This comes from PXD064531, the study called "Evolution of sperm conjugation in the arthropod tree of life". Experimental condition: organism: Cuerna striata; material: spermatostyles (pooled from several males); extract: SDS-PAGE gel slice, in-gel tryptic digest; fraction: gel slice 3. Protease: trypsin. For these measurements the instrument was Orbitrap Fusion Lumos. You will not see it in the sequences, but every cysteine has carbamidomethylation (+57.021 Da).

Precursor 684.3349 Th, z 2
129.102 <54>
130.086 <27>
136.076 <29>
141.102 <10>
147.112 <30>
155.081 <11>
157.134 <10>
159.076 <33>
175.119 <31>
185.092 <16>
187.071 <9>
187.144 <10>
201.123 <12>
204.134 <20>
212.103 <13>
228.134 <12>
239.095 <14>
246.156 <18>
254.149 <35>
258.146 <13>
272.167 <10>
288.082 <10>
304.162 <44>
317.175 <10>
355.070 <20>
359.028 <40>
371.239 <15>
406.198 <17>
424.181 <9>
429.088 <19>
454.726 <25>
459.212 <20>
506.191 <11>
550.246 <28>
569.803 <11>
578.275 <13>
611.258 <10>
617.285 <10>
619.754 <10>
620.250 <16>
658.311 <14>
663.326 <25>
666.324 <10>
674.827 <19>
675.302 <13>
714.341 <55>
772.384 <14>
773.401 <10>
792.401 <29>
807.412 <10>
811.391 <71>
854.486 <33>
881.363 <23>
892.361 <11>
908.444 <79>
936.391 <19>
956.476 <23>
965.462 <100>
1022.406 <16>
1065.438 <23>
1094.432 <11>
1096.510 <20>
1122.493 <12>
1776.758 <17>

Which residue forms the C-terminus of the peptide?
The residue is arginine (R).

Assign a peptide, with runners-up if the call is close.
GTLMGPPPPTDER
Reliability: 99%

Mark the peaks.
b2	159.076
y1	175.119
b3-H2O	254.149
y2	304.162
y7++	406.198
y8++	454.726
y5	617.285
y6	714.341
y7	811.391
y8	908.444
y9	965.462
y10	1096.510